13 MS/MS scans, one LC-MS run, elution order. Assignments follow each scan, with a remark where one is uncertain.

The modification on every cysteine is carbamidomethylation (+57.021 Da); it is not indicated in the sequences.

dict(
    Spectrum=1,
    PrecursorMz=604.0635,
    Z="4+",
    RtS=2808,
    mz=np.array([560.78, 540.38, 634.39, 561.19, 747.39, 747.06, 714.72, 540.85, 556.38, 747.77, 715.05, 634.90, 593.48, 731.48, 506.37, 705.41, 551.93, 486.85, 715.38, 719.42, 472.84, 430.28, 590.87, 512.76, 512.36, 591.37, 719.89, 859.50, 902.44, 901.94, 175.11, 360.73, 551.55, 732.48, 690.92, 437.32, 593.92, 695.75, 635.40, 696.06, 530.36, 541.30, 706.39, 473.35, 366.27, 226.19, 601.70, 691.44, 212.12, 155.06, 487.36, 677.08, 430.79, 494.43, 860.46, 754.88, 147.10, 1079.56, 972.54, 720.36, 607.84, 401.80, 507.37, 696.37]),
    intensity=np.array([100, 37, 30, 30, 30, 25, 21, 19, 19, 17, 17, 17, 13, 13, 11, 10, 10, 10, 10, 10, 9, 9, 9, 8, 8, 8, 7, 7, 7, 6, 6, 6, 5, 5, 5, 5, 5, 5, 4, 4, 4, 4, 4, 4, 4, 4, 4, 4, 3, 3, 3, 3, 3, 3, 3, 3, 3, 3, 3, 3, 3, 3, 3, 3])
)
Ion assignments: nothing assigned
Top hit: no confident match

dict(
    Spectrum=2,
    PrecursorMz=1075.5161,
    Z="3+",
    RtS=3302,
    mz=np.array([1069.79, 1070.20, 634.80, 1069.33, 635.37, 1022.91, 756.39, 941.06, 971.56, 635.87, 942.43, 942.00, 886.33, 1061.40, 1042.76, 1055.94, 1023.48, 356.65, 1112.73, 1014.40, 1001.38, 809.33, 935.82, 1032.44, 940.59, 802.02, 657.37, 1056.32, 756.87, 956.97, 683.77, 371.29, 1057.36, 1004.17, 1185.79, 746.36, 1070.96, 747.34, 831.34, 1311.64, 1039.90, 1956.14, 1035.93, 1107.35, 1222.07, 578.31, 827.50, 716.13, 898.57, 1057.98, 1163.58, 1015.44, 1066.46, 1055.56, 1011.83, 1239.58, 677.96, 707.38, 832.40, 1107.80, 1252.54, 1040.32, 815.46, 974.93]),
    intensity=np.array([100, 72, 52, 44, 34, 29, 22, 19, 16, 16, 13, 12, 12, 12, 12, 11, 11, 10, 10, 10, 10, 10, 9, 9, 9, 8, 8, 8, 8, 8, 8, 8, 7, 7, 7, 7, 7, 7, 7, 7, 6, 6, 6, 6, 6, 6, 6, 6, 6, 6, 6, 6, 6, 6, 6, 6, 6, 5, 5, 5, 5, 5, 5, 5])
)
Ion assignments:
y3	371.29
y6(2+)	356.65
y8	898.57
y12(2+)	634.80
y15(2+)	756.39
y17(2+)	886.33
y18(2+)	935.82
y24(2+)	1239.58
y29(3+)	1023.48
b6	746.36
b8	940.59
b22(2+)	1163.58
b25-H2O(2+)	1311.64
a7	815.46
precursor-H2O(3+)	1069.33
Top hit: RPQYSNPPVQGEVMEGADNQGAGEQGRPVR via the M+1 peak
Confidence in the match: strong

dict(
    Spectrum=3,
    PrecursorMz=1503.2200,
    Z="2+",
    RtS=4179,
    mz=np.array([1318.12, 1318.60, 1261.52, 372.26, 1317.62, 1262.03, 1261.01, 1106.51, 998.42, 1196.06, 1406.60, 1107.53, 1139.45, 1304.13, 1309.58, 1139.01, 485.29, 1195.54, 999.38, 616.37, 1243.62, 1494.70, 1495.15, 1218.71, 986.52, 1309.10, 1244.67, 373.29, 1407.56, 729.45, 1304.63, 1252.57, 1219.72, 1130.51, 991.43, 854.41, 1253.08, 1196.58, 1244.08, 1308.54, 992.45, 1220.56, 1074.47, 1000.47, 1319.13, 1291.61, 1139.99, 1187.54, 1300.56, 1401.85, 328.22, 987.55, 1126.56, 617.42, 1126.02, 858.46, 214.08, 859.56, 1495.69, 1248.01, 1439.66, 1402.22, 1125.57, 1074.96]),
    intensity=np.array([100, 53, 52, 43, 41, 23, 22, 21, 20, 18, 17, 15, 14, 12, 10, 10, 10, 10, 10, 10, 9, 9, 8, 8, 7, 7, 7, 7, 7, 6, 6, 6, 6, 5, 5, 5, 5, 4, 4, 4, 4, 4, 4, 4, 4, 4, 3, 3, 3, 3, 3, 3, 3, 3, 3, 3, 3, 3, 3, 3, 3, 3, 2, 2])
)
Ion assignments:
y4	372.26
y5	485.29
y6	616.37
y7	729.45
y8	858.46
y9	986.52
y12	1243.62
b2	214.08
b4	328.22
b9	854.41
b10	991.43
b11	1106.51
b12	1220.56
b13	1291.61
b14	1406.60
b23(2+)	1139.45
b24(2+)	1195.54
b25(2+)	1261.52
b26(2+)	1317.62
precursor-NH3(2+)	1495.15
y4 13C	373.29
y6 13C	617.42
y9 13C	987.55
b11 13C	1107.53
b14 13C	1407.56
Top hit: GRGGPPGQFHDNAN[Deamidated]GGQNGTVQEIMIPAGK
Confidence in the match: strong

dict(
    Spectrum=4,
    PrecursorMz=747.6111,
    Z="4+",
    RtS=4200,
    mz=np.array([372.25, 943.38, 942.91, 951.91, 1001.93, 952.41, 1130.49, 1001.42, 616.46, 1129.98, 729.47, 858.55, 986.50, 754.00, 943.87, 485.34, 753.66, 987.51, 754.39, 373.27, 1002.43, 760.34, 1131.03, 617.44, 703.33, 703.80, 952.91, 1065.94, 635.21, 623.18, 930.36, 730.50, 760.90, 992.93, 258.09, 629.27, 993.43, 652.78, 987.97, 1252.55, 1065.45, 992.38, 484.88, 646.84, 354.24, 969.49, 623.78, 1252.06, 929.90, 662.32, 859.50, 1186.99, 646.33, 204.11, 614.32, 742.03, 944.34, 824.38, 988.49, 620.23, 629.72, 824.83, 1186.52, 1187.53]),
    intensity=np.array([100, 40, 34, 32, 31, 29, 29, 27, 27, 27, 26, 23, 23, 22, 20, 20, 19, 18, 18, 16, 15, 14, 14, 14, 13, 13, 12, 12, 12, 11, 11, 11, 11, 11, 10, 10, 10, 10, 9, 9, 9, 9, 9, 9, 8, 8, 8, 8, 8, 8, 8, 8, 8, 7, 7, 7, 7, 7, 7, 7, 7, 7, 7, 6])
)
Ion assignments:
y2	204.11
y4	372.25
y5	485.34
y6	616.46
y7	729.47
y8	858.55
y9	986.50
b13(2+)	646.33
b14(2+)	703.33
b16(2+)	760.34
b17(2+)	824.38
b20(2+)	951.91
b20(3+)	635.21
b21(2+)	1001.93
b22(2+)	1065.94
b23(2+)	1130.49
b23(3+)	754.00
b24(2+)	1186.52
b25(2+)	1252.55
y9-NH3	969.49
b20-H2O(2+)	942.91
y4-H2O or b8(2+)	354.24
b21-NH3(2+) or b21-H2O(2+)	992.93
y4 13C	373.27
y6 13C	617.44
y7 13C	730.50
y8 13C	859.50
y9 13C	987.51
Top hit: GRGGPPGQFHDNANGGQN[Ammonia-loss]GTVQEIMIPAGK
Confidence in the match: very weak

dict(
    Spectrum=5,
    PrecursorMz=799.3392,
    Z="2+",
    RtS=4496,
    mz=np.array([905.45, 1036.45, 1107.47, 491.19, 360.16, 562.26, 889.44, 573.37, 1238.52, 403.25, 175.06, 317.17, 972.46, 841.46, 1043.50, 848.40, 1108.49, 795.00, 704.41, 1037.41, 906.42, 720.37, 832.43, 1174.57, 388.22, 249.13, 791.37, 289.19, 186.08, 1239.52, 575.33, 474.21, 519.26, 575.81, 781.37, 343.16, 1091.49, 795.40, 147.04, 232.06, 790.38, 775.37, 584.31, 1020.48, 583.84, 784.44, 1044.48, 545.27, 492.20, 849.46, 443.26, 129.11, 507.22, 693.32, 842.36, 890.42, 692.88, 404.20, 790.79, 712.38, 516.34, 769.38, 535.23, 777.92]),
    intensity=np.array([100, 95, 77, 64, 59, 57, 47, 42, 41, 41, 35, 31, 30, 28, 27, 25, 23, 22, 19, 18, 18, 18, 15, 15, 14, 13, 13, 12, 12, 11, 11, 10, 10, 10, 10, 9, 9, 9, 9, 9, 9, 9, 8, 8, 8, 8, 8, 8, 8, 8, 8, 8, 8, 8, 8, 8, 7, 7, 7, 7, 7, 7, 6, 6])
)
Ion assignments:
y2	289.19
y3	403.25
y4	516.34
y5	573.37
y6	720.37
y7	791.37
y8	848.40
y9	905.45
y10	1036.45
y11	1107.47
y12	1238.52
y14(2+)	712.38
b2	232.06
b3	360.16
b4	491.19
b5	562.26
b6	693.32
b3-NH3	343.16
b4-NH3	474.21
b5-NH3	545.27
a1	147.04
b1 or y1	175.06
precursor-H2O(2+)	790.38
y3 13C	404.20
b4 13C	492.20
y8 13C	849.46
y9 13C	906.42
y10 13C	1037.41
y11 13C	1108.49
y12 13C	1239.52
Top hit: [Carbamyl]-MGQMAMGGAM[Oxidation]GINNR
Confidence in the match: moderate

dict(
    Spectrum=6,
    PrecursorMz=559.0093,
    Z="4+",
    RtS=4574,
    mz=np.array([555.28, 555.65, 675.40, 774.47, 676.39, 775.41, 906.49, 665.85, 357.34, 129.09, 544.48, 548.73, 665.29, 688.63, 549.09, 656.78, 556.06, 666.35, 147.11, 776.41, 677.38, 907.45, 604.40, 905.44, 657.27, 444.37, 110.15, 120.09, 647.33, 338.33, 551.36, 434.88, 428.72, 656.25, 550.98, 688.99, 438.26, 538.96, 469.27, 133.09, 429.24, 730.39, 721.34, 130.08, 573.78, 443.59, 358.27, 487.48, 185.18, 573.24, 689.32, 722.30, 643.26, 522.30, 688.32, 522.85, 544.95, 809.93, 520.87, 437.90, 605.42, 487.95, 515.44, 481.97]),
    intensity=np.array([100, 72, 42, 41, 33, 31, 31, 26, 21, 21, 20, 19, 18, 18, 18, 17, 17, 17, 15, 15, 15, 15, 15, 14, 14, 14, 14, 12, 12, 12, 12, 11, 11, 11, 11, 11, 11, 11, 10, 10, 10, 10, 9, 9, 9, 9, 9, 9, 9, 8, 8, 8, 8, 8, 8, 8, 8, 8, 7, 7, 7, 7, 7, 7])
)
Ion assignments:
y1	147.11
y3	357.34
y5	604.40
y6	675.40
y6(2+)	338.33
y7	774.47
y8	905.44
y17(3+)	688.32
b3	469.27
b11(2+)	730.39
immonium H	110.15
immonium F	120.09
y5 13C	605.42
Top hit: [Carbamyl]-KCHFCQSISHMVASCPLK
Confidence in the match: weak
Alternatives: K[Carbamyl]CHFCQSISHMVASCPLK [very weak]
These differ only in where the modification sits.

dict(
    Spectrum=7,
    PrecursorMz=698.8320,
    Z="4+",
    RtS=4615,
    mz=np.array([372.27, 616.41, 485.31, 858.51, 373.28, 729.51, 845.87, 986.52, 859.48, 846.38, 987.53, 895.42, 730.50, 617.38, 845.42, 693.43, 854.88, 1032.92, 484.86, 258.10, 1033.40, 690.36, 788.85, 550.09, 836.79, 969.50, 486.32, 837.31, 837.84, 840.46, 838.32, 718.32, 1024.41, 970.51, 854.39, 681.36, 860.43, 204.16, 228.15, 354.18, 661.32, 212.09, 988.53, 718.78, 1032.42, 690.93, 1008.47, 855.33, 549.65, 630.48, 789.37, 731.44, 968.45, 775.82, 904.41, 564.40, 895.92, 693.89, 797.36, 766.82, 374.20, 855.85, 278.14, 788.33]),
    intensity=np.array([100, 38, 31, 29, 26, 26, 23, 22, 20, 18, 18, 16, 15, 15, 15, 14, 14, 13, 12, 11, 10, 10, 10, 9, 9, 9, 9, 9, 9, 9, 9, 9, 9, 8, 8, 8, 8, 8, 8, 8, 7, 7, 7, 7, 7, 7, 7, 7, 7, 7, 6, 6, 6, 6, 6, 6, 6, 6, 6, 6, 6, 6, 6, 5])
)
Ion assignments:
y2	204.16
y4	372.27
y5	485.31
y6	616.41
y7	729.51
y8	858.51
y9	986.52
y20(2+)	1008.47
b3	212.09
b18(2+)	854.39
b21(2+)	1032.42
y4-H2O	354.18
y8-H2O	840.46
y9-NH3	969.50
b18-H2O(2+)	845.42
b15(2+) or y21(3+)	718.32
y4 13C	373.28
y5 13C	486.32
y6 13C	617.38
y7 13C	730.50
y8 13C	859.48
Top hit: GGPPGQFHDNAN[Deamidated]GGQNGTVQEIMIPAGK
Confidence in the match: very weak
Alternatives: GGPPGQFHDN[Deamidated]ANGGQNGTVQEIMIPAGK [very weak]; GGPPGQFHDNANGGQN[Deamidated]GTVQEIMIPAGK [very weak]; GGPPGQ[Deamidated]FHDNANGGQNGTVQEIMIPAGK [very weak]
These differ only in where the modification sits.

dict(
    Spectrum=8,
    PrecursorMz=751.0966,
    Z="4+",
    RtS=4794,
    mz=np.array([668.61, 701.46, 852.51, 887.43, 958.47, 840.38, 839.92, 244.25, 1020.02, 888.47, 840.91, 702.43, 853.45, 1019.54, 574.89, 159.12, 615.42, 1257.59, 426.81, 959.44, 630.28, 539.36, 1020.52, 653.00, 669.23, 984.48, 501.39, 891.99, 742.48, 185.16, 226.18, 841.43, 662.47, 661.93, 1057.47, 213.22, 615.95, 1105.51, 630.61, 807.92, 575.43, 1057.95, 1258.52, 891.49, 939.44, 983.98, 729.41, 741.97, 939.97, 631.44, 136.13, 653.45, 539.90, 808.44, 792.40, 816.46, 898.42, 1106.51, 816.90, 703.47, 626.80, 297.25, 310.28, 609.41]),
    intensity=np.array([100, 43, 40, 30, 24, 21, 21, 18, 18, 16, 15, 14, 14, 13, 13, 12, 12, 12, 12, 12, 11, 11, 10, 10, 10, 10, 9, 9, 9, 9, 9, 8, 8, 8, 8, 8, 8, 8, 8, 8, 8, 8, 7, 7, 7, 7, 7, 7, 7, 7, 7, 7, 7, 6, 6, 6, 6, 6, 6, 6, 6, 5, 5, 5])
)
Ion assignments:
y3	501.39
y4	630.28
y5	701.46
y6	887.43
y7	958.47
y8	1105.51
y13(2+)	839.92
b9	852.51
b9(2+)	426.81
b11(2+)	539.36
b12(2+)	574.89
b14(2+)	661.93
b17(2+)	816.46
b18(2+)	898.42
b21(2+)	1057.47
b13-H2O(2+)	609.41
b14-H2O(2+)	653.00
b19-H2O(2+)	939.44
immonium Y	136.13
immonium W	159.12
y5 13C	702.43
b9 13C	853.45
y6 13C	888.47
y7 13C	959.44
y8 13C	1106.51
Top hit: KQSHAASAAPQASSPPDYTM[Oxidation]AWAEYYR via the M+1 peak
Confidence in the match: very strong

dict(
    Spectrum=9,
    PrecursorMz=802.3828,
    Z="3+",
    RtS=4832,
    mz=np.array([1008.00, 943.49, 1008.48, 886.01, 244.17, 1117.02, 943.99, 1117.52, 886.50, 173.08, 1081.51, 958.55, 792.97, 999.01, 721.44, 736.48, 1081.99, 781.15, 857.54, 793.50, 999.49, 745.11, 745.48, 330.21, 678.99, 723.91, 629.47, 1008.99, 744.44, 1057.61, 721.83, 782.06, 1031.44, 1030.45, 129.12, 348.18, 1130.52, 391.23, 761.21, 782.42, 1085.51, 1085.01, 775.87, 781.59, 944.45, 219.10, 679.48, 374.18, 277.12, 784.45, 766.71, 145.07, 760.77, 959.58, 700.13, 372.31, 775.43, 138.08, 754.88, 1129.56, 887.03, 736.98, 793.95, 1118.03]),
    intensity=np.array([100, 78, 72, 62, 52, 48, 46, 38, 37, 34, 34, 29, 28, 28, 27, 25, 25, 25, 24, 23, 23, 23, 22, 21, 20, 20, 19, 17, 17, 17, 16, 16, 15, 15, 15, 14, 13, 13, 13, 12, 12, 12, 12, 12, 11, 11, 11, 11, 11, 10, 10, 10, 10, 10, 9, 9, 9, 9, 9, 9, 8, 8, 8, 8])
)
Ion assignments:
y2	244.17
y3	372.31
y5	629.47
y6	744.44
y7	857.54
y8	958.55
y9	1057.61
y12(2+)	678.99
y13(2+)	736.48
y14(2+)	792.97
y16(2+)	886.01
y17(2+)	943.49
y18(2+)	1008.00
y20(2+)	1117.02
b1	173.08
b3	391.23
b20(2+)	1130.52
y1-H2O	129.12
b9-H2O	1031.44
a1	145.07
y19(3+) or b19(3+)	721.44
y19(2+) or b19(2+)	1081.51
y8 13C	959.58
Top hit: [Carbamyl]-EAM[Oxidation]EDGEIDGNKVTLDWAKPK
Confidence in the match: moderate

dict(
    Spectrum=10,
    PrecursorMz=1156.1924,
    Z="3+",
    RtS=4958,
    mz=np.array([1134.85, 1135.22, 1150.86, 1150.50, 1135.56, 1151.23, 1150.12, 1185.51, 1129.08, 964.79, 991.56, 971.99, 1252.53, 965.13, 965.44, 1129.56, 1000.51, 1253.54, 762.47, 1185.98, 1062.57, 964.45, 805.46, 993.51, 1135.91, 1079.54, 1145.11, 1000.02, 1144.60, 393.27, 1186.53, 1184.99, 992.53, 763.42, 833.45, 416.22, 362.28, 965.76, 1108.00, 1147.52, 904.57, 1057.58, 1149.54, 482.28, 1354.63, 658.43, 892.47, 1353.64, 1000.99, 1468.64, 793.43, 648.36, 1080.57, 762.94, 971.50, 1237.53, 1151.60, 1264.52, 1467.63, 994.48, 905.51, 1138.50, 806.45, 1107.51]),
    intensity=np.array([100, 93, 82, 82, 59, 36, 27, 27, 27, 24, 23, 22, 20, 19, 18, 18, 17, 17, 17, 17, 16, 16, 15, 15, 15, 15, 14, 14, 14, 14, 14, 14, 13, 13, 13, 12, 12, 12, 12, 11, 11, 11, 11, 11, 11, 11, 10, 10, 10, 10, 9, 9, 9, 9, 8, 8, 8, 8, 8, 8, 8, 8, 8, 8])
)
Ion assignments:
y3	362.28
y6	648.36
y7	762.47
y8	833.45
y9	904.57
y10	991.56
y11	1062.57
y12	1149.54
y13	1264.52
y16(2+)	793.43
y19(2+)	971.99
y20(2+)	1000.51
y21(2+)	1057.58
y22(2+)	1108.00
y24(2+)	1237.53
b4	416.22
b6	658.43
b7	805.46
b8	892.47
b9	993.51
b11	1252.53
b12	1353.64
b13	1467.63
b14(2+)	762.94
b10-H2O	1135.56
precursor-H2O(3+)	1150.50
b7 13C	806.45
y9 13C	905.51
y10 13C	992.53
b9 13C	994.48
b11 13C	1253.54
Top hit: RGSDELFSTCVTNGPFIM[Oxidation]SSN[Deamidated]SASAANGNDSKK
Confidence in the match: weak
Alternatives: RGSDELFSTCVTN[Deamidated]GPFIM[Oxidation]SSNSASAANGNDSKK [very weak]; RGSDELFSTCVTNGPFIM[Oxidation]SSNSASAAN[Deamidated]GNDSKK [very weak]
These differ only in where the modification sits.

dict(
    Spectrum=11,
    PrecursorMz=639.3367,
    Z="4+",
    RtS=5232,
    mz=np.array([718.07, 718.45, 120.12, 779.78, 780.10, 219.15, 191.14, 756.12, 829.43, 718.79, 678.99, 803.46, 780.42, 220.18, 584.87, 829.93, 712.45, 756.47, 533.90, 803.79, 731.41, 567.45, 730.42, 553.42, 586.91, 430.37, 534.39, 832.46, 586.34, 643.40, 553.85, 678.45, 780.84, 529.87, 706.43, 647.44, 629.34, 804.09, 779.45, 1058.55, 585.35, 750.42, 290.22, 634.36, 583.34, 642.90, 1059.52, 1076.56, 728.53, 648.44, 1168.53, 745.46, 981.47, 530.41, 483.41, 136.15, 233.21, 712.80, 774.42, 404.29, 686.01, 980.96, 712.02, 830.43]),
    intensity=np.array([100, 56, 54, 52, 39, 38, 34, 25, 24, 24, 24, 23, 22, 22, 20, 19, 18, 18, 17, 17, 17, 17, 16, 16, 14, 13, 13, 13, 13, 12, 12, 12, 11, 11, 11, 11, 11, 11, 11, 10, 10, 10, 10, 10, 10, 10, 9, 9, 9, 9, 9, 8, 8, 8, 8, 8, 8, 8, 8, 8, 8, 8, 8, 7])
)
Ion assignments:
y4	430.37
y5	567.45
y6	730.42
y9(2+)	530.41
y10(2+)	586.91
y11(2+)	643.40
y12(2+)	678.99
y13(2+)	728.53
y19(2+)	1076.56
y19(3+)	718.07
y20(3+)	756.12
y21(2+)	1168.53
y21(3+)	779.78
y22(3+)	803.46
b2	219.15
b3	290.22
b4	404.29
a2	191.14
a8	829.43
immonium F	120.12
immonium Y	136.15
Top hit: FAANPNQNKNVALLSQ[Deamidated]LYHSPAR
Confidence in the match: very weak
Alternatives: FAANPN[Deamidated]QNKNVALLSQLYHSPAR [very weak]; FAANPNQN[Deamidated]KNVALLSQLYHSPAR [very weak]; FAANPNQNKN[Deamidated]VALLSQLYHSPAR [very weak]
These differ only in where the modification sits.

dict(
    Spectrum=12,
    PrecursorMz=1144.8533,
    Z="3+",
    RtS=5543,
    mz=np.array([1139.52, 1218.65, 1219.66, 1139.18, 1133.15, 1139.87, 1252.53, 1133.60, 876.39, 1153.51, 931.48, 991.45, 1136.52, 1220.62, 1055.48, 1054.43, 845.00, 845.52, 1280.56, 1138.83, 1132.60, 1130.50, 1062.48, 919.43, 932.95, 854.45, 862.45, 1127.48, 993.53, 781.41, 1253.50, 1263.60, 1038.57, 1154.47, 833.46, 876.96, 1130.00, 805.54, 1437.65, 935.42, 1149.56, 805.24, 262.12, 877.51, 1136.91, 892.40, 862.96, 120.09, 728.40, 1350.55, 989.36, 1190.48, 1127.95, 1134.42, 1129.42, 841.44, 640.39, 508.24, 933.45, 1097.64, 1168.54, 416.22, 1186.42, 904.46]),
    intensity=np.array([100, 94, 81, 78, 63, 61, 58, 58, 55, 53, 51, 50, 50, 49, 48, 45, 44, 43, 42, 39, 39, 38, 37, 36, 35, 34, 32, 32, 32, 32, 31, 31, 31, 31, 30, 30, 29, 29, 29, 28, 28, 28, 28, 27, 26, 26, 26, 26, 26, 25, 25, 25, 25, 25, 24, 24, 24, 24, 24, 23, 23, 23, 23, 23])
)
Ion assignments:
y8	833.46
y9	904.46
y10	991.45
y11	1062.48
y12	1149.56
y13	1263.60
y14	1350.55
y15	1437.65
y17(2+)	841.44
b4	416.22
b7	805.54
b8	892.40
b9	993.53
b10	1153.51
b11	1252.53
b16(2+)	876.39
b17(2+)	932.95
b22(2+)	1186.42
b6-H2O	640.39
b18-H2O(2+)	989.36
precursor-H2O(3+)	1139.18
immonium F	120.09
b10 13C	1154.47
b11 13C	1253.50
Top hit: RGSDELFSTCVTN[Ammonia-loss]GPFIMSSNSASAANGNDSKK
Confidence in the match: moderate

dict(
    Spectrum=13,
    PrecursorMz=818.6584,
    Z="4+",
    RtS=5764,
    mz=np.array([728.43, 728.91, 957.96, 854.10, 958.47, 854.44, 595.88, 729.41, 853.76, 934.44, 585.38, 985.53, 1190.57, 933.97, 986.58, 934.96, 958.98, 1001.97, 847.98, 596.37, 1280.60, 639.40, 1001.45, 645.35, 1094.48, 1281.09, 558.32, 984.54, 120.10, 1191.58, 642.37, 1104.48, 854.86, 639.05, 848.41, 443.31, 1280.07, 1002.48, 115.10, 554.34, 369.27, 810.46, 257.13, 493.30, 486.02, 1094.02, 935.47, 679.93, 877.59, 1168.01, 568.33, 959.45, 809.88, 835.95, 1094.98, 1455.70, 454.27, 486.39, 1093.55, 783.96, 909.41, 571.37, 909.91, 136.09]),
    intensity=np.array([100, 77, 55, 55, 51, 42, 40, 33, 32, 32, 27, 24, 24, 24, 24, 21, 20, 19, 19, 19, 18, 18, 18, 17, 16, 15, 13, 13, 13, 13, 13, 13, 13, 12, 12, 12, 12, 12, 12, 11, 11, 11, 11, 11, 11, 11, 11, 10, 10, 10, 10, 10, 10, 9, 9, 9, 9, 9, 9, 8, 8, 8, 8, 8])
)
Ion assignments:
y3	369.27
y9	1093.55
y10	1190.57
y10(2+)	595.88
y13	1455.70
y16(2+)	909.91
y17(2+)	958.47
y18(2+)	1001.97
y20(2+)	1094.48
y21(2+)	1168.01
y24(2+)	1280.60
y24(3+)	854.10
y25(3+)	877.59
y27(3+)	934.44
b3	257.13
b6	585.38
b7	642.37
b9	810.46
b5-H2O	454.27
b6-NH3	568.33
a1	115.10
y15(2+) or b18-H2O(2+)	835.95
immonium F	120.10
y10 13C	1191.58
Top hit: [Carbamyl]-VGGTNLGAPGAFGQSPFSQPPAPPHQNTFPPR
Confidence in the match: moderate

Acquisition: The sample analysed here came from Homo sapiens. Proteolysis: trypsin. Instrument: Orbitrap Fusion Lumos; fragmentation: HCD. Low-resolution MS/MS; allow 0.5 m/z on fragment masses.